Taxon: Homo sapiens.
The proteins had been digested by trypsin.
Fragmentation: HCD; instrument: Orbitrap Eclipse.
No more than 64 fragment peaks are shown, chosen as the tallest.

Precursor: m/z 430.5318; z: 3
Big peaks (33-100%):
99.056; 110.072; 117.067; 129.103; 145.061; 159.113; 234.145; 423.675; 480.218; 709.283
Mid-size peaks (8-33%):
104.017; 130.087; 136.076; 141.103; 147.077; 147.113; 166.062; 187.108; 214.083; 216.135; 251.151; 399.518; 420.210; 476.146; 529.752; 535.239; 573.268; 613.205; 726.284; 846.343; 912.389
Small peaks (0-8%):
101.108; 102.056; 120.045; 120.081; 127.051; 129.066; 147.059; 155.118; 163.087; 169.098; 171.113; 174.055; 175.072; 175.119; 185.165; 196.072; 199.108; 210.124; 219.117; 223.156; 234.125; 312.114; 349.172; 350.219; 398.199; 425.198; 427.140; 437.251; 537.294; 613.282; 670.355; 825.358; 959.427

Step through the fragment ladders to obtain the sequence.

The neutral mass is 1288.574 Da for the 3+ precursor at m/z 430.5318.

The y-ion series, read from the C-terminus, with a start of 19.018 (water plus a proton):
y1 147.113: +128.095 = K
y2 234.145: +87.032 = S
y3 349.172: +115.027 = D
y4 420.210: +71.038 = A
y5 535.239: +115.029 = D
y 709.283: +174.044 = an unassigned stretch
y 846.343: +137.060 = H
y 959.427: +113.084 = L/I
Step from the last y ion to MH+: 330.15 = an unassigned stretch

These steps get as far as [gap 330.15]LH[gap 174.044]DADSK, leaving the gaps open. Each L may be isoleucine.

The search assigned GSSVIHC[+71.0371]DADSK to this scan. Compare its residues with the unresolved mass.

GSSV weighs 330.154, for the gap of 330.15.
C[+71.0371] weighs 174.046, for the gap of 174.044.
The peptide's calculated mass is 1288.572 Da.

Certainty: 90%
Assigned peaks:
m/z 234.145: y2
m/z 110.072: H immonium
m/z 117.067: a2
m/z 129.103: y1-H2O
m/z 423.675: y7++
m/z 159.113: internal SV-CO
m/z 709.283: y6
m/z 145.061: b2
m/z 480.218: y8++
m/z 147.113: y1
m/z 846.343: y7
m/z 251.151: internal IH
m/z 573.268: y10++
m/z 130.087: y1-NH3
m/z 187.108: internal SV
m/z 216.135: y2-H2O
m/z 420.210: y4
m/z 529.752: y9++
m/z 476.146: internal C[+71.0371]DAD
m/z 214.083: b3-H2O
m/z 535.239: y5
m/z 147.077: internal SS-CO
m/z 312.114: internal HC[+71.0371]
m/z 223.156: internal IH-CO
m/z 959.427: y8
m/z 437.251: internal SVIH
m/z 127.051: b2-H2O
m/z 427.140: internal HC[+71.0371]D
m/z 175.072: internal SS
m/z 350.219: internal VIH
m/z 101.108: K immonium
m/z 349.172: y3
m/z 425.198: internal IHC[+71.0371]
m/z 169.098: internal SV-H2O